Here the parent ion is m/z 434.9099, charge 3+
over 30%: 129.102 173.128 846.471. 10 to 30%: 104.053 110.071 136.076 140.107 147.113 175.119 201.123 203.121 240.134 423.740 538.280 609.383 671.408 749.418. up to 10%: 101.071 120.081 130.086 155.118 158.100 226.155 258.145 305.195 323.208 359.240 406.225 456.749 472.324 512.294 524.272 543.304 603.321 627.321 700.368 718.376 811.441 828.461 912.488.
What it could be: {"VKYTK[+56.0262]DHTVR": "90%"}
PTMs: propionylation on K5 | Molecular formula: C58H95N17O17 | Precursor mass error: -1.0 ppm | Backbone bonds with an ion: 6 of 9 | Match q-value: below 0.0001 | Protein's organism: Homo sapiens | Observed mass: 1301.708 Da | Order not shown by the fragments: V1-K2, H7-V9
Peak assignments:
110.071	imm. H
136.076	imm. Y
175.119	y1
406.225	y6^2
456.749	y7^2
512.294	y4
538.280	y8^2
627.321	y5
811.441	y6
912.488	y7

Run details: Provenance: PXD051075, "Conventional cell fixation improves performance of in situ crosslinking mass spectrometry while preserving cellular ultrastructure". Species listed for the study: Escherichia coli and Homo sapiens. Sample conditions: strain: A549; material: cells; treatment: 4% formaldehyde fixation; dose: 1 mM labeling reagent; time: 30 min labeling; medium: Ham's F-12K with 10% FBS. Protease: trypsin. How were the spectra acquired? On Orbitrap Eclipse, using HCD.